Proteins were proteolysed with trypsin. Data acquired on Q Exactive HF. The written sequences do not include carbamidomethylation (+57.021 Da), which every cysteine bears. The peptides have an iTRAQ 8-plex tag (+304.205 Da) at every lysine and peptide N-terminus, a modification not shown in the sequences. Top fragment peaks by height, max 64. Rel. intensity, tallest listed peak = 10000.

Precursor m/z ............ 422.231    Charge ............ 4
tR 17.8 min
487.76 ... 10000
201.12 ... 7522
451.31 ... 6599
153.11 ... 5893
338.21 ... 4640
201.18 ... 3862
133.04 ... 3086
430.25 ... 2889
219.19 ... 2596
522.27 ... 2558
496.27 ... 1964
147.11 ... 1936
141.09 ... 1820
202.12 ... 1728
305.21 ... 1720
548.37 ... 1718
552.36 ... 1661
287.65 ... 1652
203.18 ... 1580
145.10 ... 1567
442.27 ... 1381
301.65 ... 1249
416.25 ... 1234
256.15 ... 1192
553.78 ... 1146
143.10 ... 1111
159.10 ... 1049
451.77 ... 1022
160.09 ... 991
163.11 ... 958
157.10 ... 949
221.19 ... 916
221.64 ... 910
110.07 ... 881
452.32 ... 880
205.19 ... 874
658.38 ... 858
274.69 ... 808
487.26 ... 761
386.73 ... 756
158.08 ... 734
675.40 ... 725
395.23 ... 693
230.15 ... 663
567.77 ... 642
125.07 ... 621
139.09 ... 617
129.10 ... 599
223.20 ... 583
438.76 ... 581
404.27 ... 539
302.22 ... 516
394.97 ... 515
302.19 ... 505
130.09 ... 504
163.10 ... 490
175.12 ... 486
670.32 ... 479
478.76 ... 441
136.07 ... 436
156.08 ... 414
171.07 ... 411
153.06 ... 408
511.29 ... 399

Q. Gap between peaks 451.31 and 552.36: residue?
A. With a residue mass of 101.05, threonine (T) matches the gap of 101.05.

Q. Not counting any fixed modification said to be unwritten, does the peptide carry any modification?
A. No, nothing to report.

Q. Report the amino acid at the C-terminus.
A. Lysine, K.

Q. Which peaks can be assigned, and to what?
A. 451.31 is y1, 552.36 is y2, 404.27 is b1, 675.40 is b3, 338.21 is b3(2+), 386.73 is b4(2+), 430.25 is b5(2+), 487.76 is b6(2+), 567.77 is b7(2+), 658.38 is b3-NH3, 478.76 is b6-H2O(2+), 133.04 is imm. C(cam)

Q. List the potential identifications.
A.
#1 VRDPSDCTK [99%]

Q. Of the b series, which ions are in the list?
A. b1, b3, b4, b5, b6 and b7.